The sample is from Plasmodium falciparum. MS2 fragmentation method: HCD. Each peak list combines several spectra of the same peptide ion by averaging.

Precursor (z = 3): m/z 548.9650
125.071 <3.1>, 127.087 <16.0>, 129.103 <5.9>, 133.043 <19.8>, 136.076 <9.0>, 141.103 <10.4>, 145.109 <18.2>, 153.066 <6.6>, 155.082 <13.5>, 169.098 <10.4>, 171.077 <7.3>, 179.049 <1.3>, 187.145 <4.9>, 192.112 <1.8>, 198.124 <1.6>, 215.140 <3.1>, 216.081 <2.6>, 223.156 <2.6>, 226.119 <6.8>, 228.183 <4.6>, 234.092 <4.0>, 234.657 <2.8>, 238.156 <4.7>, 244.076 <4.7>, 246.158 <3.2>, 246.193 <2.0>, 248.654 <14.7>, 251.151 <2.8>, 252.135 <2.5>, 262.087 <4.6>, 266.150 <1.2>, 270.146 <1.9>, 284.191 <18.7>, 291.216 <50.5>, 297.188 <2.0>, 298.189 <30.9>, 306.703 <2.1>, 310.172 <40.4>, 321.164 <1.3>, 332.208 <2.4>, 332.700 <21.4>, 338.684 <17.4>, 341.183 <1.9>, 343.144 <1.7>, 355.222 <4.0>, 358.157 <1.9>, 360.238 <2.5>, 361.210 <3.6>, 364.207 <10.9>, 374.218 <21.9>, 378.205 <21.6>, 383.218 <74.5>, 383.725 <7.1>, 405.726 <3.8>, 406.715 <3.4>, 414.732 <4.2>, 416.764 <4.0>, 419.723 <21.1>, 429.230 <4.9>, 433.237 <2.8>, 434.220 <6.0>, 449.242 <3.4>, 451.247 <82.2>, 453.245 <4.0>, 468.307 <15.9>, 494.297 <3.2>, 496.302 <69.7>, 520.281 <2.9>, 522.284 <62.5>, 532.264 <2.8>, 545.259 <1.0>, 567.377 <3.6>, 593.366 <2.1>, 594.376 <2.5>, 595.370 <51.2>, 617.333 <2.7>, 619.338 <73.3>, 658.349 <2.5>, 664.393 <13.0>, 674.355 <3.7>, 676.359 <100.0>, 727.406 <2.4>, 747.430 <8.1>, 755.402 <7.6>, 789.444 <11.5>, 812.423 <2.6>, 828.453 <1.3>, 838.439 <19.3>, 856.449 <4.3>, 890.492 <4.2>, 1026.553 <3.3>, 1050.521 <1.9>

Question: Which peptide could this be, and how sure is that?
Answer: (itraq4)-THIVC(cam)TLGPAC(cam)K(itraq4) (0.99)

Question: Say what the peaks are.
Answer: 127.087 [internal GP-28], 133.043 [immonium C(cam)], 141.103 [internal PA-28], 145.109 [cleaved tag], 155.082 [internal GP], 169.098 [internal PA], 187.145 [internal TL-28], 192.112 [b2^2+], 215.140 [internal TL], 223.156 [internal HI-28], 226.119 [internal GPA], 234.092 [internal C(cam)T-28], 244.076 [internal C(cam)T-18], 246.158 [b1], 248.654 [b3^2+], 251.151 [internal HI], 262.087 [internal C(cam)T], 291.216 [y1], 298.189 [b4^2+], 310.172 [y4^2+], 338.684 [y5^2+], 355.222 [a2], 378.205 [b5^2+], 383.218 [b2], 419.723 [b6-18^2+], 433.237 [y2-18], 434.220 [y2-17], 451.247 [y2], 468.307 [a3], 496.302 [b3], 522.284 [y3], 567.377 [a4], 595.370 [b4], 619.338 [y4], 676.359 [y5], 727.406 [a5], 755.402 [b5], 789.444 [y6], 828.453 [a6], 838.439 [b6-18], 856.449 [b6], 890.492 [y7], 1026.553 [b8], 1050.521 [y8]